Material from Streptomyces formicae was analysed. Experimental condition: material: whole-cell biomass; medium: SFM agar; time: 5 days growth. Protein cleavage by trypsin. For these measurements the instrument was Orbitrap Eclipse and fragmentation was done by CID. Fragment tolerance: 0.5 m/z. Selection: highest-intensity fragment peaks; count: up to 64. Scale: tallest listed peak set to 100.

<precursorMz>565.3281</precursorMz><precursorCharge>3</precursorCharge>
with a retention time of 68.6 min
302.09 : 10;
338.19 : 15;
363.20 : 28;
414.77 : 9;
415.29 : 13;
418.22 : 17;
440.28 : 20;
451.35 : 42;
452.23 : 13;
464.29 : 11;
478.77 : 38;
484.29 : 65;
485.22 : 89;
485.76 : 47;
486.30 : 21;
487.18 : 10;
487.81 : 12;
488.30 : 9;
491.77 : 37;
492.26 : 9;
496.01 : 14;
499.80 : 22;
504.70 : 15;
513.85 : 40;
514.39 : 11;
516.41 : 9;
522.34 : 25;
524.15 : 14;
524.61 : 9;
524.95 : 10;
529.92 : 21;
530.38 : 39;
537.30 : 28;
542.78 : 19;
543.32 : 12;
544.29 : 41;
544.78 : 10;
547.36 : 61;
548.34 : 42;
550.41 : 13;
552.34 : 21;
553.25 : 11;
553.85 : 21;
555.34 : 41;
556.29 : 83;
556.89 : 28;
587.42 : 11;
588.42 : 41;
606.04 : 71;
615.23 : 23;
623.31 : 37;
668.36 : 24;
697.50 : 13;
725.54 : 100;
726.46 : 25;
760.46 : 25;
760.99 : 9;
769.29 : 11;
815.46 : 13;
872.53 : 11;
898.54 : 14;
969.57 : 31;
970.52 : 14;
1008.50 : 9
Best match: (+304.21)-IVAHPGFLAPPDR
Posterior probability: 0.99
Mods: a TMTpro tag on the N-terminus | Formula: C73[13C]7H125N19[15N]2O19 | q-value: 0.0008 | Cleavage: one end was not made by the enzyme
Identified fragments: b6^2+ at 440.28 | y4 at 484.29 | y9^2+ at 485.22 | b7^2+ at 513.85 | y5-18 at 537.30 | y10^2+ at 553.85 | y5 at 555.34 | b3 at 588.42 | b9^2+ at 606.04 | y6 at 668.36 | a4 at 697.50 | b4 at 725.54 | b4 iso1 at 726.46 | b12^2+ at 760.46 | y7 at 815.46 | y8 at 872.53 | y9 at 969.57 | y9 iso1 at 970.52